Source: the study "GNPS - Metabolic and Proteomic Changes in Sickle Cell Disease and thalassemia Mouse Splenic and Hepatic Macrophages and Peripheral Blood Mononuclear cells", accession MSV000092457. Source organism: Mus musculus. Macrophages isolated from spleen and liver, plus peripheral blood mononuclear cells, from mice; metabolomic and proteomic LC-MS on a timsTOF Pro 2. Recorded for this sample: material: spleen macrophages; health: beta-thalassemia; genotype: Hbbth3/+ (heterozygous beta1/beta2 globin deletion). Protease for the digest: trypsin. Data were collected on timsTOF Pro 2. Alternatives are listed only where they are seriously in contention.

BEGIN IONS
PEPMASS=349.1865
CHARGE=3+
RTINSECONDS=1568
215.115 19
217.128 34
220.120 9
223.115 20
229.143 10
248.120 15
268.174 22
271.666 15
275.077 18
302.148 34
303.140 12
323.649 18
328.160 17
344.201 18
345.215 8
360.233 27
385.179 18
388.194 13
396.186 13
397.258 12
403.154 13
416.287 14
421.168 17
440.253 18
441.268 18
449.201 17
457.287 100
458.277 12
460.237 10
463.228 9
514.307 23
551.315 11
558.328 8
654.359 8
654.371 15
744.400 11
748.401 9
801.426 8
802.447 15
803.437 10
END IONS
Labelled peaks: y3 +GKR at 360.233 | y4 +P at 457.287 | y4++ at 229.143 | y5 +T at 558.328 | y6 +W at 744.400 | y7 +G at 801.426 | b3 +PFG at 302.148 | y4-NH3 at 440.253 | a2 at 217.128
Candidate: PFGWTPGKR
Confidence: near certain
Alternative assignments: none
Modified residues: none; Calculated mass: 1044.5505 Da; Precursor error: -12.2 ppm; Backbone bonds with an ion: 5 of 8; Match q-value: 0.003; Protein match: Eosinophil peroxidase (Epx, P49290); Species: Mus musculus; Peptide ends: one end was not made by the enzyme; Order not fixed by the main ion series: P1-F2, G7-R9